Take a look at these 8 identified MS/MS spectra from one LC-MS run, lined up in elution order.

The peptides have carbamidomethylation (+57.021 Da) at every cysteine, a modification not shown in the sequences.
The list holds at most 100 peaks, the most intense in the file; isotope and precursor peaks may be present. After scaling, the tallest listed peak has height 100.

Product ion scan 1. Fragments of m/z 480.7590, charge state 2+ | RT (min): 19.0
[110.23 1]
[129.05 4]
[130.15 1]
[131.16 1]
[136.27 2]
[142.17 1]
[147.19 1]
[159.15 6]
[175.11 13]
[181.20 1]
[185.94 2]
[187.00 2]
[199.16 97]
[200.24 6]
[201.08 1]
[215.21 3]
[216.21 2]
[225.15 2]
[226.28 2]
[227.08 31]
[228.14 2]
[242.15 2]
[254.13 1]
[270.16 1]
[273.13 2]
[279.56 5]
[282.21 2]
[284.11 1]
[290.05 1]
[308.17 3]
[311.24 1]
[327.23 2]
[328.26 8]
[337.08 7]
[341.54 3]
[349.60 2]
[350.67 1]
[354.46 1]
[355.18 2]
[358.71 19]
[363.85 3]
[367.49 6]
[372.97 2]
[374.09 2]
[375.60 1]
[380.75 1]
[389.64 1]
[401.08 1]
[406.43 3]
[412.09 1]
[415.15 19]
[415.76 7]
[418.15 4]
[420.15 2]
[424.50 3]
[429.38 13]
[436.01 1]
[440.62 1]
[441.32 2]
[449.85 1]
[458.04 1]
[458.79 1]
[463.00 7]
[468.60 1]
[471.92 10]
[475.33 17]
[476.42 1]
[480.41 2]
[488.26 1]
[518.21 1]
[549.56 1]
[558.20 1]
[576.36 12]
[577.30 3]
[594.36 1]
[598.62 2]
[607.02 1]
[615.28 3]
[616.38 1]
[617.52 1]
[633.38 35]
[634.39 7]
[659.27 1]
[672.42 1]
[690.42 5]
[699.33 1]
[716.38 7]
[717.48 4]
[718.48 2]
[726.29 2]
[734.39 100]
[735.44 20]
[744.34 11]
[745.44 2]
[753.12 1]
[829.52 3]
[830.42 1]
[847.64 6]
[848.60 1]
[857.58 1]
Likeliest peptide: LLTGTGQDR
Confidence: 0.99
Next best: none
Peak identities: 175.11: y1, 199.16: a2, 227.08: b2, 273.13: y2-NH3, 328.26: b3, 358.71: y7-H2O++, 418.15: y3, 471.92: prec-H2O++, 475.33: y4, 476.42: y4 M+1, 576.36: y5, 577.30: y5 M+1, 615.28: y6-H2O, 616.38: y6-H2O M+1, 633.38: y6, 634.39: y6 M+1, 716.38: y7-H2O, 717.48: y7-H2O M+1, 734.39: y7, 735.44: y7 M+1, 829.52: y8-H2O

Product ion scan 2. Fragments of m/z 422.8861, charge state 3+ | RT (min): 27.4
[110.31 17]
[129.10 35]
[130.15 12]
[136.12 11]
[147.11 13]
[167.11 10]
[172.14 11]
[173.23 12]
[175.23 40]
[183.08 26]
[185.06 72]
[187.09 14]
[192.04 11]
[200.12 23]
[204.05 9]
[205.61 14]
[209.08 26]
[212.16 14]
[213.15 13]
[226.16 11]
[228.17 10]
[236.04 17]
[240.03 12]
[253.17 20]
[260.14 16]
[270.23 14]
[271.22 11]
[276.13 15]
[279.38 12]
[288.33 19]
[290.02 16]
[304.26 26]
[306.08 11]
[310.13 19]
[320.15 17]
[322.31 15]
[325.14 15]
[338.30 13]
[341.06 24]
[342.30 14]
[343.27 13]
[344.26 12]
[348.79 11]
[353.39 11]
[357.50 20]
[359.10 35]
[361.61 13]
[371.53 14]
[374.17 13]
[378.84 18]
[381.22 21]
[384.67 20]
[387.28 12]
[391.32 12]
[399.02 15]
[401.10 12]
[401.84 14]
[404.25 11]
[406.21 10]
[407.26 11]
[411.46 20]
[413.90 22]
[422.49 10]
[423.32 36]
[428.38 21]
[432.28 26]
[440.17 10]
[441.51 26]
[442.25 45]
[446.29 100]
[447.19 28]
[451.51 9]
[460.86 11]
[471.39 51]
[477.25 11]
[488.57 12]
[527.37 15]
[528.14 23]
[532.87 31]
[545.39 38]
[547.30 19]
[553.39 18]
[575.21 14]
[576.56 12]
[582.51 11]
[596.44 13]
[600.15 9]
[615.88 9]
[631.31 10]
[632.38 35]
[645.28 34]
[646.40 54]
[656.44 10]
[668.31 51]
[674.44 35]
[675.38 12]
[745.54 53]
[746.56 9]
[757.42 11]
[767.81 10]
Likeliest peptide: DPTAHAEVSAIR
Confidence: 0.99
Next best: none
Peak identities: 175.23: y1, 185.06: a2, 270.23: y2-H2O, 288.33: y2 or b6-H2O++, 359.10: y3, 411.46: b8++, 446.29: y4, 447.19: y4 M+1, 545.39: y5, 576.56: y11++, 674.44: y6, 675.38: y6 M+1, 745.54: y7, 746.56: y7 M+1

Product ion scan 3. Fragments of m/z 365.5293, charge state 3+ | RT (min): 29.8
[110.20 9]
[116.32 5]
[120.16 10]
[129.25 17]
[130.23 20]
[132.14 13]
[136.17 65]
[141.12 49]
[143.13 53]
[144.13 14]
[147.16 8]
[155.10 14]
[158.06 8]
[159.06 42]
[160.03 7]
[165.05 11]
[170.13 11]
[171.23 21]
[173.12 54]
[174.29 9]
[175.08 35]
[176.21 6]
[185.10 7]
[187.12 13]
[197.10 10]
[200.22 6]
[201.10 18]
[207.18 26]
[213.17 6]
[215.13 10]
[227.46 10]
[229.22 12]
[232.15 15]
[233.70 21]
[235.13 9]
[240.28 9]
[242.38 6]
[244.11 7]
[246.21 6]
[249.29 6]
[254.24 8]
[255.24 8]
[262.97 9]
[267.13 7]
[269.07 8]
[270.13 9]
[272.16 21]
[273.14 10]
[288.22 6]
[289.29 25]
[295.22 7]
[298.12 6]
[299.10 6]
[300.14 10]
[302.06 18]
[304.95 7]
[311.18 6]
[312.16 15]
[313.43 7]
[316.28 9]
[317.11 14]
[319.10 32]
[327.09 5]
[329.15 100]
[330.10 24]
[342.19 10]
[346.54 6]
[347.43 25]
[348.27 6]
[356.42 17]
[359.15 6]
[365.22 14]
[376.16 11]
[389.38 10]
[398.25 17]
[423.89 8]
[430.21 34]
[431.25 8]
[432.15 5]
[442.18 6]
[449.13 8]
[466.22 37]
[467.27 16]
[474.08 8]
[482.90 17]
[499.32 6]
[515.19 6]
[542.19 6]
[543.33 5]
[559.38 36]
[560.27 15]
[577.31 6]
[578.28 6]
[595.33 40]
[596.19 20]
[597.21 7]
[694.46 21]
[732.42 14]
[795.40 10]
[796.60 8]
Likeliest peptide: LWTVEHGPR
Confidence: 0.99
Next best: none
Peak identities: 110.20: immonium H, 158.06: y1-NH3, 159.06: immonium W, 175.08: y1, 233.70: y4++, 272.16: y2, 298.12: y5++, 300.14: b2, 311.18: y3-H2O, 312.16: y3-NH3, 329.15: y3, 398.25: y7++, 466.22: y4, 467.27: y4 M+1, 578.28: y5-NH3, 595.33: y5, 596.19: y5 M+1, 795.40: y7

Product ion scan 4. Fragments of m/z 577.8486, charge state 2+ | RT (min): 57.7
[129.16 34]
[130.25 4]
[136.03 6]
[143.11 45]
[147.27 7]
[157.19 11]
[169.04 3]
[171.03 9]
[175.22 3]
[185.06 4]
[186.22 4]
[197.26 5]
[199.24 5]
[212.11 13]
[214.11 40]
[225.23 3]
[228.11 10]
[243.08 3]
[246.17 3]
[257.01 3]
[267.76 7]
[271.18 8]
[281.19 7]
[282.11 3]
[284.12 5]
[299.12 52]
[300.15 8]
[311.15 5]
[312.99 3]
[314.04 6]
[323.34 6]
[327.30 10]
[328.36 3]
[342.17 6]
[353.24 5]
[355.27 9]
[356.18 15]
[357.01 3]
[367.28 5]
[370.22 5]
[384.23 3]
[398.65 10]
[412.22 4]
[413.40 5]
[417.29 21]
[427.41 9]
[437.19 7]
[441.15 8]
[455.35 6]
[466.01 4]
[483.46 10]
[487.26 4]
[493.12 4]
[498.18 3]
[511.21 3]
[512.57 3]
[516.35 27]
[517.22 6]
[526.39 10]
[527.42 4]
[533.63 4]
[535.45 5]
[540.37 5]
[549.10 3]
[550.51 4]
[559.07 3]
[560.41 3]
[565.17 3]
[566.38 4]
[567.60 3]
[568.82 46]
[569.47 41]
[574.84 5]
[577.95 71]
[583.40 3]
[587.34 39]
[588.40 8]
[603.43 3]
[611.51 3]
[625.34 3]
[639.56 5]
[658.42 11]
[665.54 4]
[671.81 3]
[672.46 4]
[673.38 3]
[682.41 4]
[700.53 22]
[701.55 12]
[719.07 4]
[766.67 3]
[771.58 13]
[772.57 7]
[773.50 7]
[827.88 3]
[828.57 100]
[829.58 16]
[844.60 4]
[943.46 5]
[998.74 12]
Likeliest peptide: GVGIGALAVGNVK
Confidence: 0.99
Next best: none
Peak identities: 129.16: a2, 147.27: y1, 157.19: b2, 186.22: a3, 214.11: b3, 246.17: y2, 327.30: b4, 384.23: b5, 417.29: y4, 455.35: b6, 516.35: y5, 517.22: y5 M+1, 550.51: b7-H2O, 568.82: prec-H2O++, 587.34: y6, 588.40: y6 M+1, 611.51: a8, 639.56: b8, 700.53: y7, 701.55: y7 M+1, 771.58: y8, 772.57: y8 M+1, 828.57: y9, 829.58: y9 M+1, 998.74: y11

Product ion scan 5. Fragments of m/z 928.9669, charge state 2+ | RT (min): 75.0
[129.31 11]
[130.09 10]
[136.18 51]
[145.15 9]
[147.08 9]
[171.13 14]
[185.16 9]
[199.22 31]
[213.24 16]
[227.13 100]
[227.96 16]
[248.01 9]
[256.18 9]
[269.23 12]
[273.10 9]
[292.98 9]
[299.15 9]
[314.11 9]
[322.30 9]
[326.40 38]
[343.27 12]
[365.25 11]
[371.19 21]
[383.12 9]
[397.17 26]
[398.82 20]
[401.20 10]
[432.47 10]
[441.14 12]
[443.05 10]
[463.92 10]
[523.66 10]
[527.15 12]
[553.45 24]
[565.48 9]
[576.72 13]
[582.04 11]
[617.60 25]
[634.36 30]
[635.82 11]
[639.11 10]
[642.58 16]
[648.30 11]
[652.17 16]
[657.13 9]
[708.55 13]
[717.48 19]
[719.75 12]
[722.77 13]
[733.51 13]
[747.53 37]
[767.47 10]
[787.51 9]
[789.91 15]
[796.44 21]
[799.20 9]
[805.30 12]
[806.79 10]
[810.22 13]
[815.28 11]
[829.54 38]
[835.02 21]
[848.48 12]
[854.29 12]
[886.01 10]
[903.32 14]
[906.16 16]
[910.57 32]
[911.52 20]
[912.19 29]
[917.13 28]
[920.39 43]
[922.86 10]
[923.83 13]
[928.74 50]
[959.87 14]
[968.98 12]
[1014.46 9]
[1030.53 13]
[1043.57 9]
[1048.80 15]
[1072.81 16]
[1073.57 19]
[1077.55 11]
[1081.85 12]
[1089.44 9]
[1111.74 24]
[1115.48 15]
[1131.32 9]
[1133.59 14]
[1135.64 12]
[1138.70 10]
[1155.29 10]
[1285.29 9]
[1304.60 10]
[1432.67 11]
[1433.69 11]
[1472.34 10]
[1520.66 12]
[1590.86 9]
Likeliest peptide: ILVVEDDYYLATDTAR
Confidence: 0.99
Next best: none
Peak identities: 136.18: immonium Y, 199.22: a2, 227.13: b2, 326.40: b3, 634.36: y6, 747.53: y7, 910.57: y8, 911.52: y8 M+1, 920.39: prec-H2O++, 1073.57: y9, 1432.67: y12, 1433.69: y12 M+1

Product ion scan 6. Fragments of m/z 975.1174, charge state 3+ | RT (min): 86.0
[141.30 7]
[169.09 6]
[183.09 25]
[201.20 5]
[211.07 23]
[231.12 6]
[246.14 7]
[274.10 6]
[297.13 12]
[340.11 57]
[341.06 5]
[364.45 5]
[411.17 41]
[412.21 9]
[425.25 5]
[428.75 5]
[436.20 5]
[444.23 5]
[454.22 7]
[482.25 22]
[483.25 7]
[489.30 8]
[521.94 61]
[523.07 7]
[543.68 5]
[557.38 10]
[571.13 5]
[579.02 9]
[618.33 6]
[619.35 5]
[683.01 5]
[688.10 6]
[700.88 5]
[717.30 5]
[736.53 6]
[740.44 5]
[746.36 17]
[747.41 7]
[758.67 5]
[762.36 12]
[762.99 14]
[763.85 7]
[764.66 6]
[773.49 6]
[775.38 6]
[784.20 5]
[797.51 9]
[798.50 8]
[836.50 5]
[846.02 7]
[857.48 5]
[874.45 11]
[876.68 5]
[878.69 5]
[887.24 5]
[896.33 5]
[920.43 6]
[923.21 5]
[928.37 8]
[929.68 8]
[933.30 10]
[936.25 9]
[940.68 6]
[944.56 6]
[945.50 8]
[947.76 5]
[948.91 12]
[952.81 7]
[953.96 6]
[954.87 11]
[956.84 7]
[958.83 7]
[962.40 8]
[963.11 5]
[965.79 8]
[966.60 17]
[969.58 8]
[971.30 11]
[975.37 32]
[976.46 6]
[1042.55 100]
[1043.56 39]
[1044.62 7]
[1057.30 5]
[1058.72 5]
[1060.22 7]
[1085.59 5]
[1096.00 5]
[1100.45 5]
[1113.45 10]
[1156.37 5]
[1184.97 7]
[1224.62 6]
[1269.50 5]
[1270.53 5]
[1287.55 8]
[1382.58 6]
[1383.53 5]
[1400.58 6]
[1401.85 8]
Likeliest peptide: TEDDGFQYEAMIPIEAAPAQGAEGGEVK
Confidence: 0.99
Next best: none
Peak identities: 231.12: b2, 246.14: y2, 489.30: y5, 521.94: y11++, 557.38: y12++, 579.02: b10++, 618.33: y6, 746.36: y8, 747.41: y8 M+1, 762.36: y16++, 775.38: b7-H2O, 874.45: y9, 945.50: y10, 1042.55: y11, 1043.56: y11 M+1, 1113.45: y12, 1156.37: b10, 1269.50: b11-H2O, 1287.55: b11, 1382.58: b12-H2O, 1400.58: b12

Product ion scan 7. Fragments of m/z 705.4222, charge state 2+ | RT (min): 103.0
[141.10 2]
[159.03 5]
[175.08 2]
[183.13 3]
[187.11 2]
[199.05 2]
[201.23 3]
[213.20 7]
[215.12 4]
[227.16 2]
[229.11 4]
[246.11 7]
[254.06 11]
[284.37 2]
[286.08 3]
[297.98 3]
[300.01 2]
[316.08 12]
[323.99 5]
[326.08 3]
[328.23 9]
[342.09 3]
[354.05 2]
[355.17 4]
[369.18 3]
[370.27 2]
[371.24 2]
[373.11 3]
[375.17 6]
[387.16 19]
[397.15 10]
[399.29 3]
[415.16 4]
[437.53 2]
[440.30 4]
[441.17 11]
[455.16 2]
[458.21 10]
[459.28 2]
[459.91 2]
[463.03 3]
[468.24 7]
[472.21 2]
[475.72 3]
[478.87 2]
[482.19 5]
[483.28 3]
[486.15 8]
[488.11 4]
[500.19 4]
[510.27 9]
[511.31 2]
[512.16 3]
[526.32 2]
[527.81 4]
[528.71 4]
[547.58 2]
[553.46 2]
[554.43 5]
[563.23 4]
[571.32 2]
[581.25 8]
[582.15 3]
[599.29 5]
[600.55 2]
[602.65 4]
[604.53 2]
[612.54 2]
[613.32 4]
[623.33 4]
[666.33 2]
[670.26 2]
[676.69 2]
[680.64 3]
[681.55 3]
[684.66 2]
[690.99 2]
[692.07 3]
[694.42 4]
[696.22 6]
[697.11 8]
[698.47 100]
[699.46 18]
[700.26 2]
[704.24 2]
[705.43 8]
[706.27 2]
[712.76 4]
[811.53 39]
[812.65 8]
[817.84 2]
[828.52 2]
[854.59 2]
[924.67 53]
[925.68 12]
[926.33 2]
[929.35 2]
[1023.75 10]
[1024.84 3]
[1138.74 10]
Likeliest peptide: ASLDVLLPLLEAR
Confidence: 0.99
Next best: none
Peak identities: 141.10: b2-H2O, 159.03: b2, 175.08: y1, 229.11: y2-NH3, 246.11: y2, 254.06: b3-H2O, 369.18: b4-H2O, 375.17: y3, 387.16: b4, 458.21: a5, 468.24: b5-H2O, 486.15: b5, 581.25: b6-H2O, 582.15: b6-H2O M+1, 599.29: b6, 694.42: b7-H2O, 698.47: y6, 699.46: y6 M+1, 811.53: y7, 812.65: y7 M+1, 924.67: y8, 925.68: y8 M+1, 1023.75: y9, 1024.84: y9 M+1, 1138.74: y10

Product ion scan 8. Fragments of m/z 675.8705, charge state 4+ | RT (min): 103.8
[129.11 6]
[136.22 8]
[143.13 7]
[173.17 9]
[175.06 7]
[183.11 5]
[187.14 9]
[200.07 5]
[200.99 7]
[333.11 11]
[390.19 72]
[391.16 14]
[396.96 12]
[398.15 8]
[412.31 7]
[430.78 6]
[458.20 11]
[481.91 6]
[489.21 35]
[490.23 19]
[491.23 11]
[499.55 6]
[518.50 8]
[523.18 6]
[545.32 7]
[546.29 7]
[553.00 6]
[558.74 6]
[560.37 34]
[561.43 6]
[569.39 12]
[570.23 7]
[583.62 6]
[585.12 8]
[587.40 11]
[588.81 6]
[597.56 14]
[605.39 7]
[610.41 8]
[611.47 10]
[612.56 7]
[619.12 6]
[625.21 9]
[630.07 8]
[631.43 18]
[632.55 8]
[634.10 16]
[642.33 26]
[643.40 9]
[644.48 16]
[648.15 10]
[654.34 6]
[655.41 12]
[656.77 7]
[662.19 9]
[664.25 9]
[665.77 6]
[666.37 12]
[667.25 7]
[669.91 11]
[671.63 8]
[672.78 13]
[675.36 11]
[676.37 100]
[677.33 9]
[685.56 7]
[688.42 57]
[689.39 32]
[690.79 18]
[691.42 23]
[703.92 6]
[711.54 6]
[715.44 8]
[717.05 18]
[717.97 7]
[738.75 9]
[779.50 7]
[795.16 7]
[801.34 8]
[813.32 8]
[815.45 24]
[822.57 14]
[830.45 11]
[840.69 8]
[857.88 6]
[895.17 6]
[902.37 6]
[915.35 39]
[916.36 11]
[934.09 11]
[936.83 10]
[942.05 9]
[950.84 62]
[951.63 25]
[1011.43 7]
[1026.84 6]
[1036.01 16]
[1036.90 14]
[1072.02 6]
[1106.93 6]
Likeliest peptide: SLGSAEKFKELIEPLADALGAAVGASR
Confidence: 0.99
Next best: none
Peak identities: 173.17: a2, 183.11: b2-H2O, 390.19: y4, 391.16: y4 M+1, 489.21: y5, 545.32: b6, 560.37: y6, 561.43: y6 M+1, 631.43: y7, 632.55: y7 M+1, 655.41: b7-H2O, 688.42: y8, 689.39: y8 M+1, 717.05: b13++, 815.45: y24+++, 915.35: b17++, 950.84: b18++, 1106.93: b22++

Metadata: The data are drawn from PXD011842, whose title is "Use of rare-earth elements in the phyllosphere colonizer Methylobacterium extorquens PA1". Sample source (organism): Methylorubrum extorquens PA1. Recorded for this sample: strain: PA1; material: bacterial cells; setting: in planta (Arabidopsis thaliana phyllosphere). Proteins were subjected to digestion with trypsin. Instrument = Orbitrap Fusion; fragmentation = HCD. Fragment masses are of low resolution, good to about 0.5 m/z.